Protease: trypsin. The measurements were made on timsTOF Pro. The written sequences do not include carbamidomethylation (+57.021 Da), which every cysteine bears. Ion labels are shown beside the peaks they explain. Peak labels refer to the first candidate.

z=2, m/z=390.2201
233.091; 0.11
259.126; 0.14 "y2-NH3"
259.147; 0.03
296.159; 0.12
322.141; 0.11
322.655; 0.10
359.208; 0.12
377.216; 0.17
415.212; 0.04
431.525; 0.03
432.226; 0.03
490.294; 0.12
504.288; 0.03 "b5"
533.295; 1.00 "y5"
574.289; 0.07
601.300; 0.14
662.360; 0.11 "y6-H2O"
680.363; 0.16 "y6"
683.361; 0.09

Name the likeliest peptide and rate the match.
VFSGIEK
Reliability: 95%

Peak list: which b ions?
b5.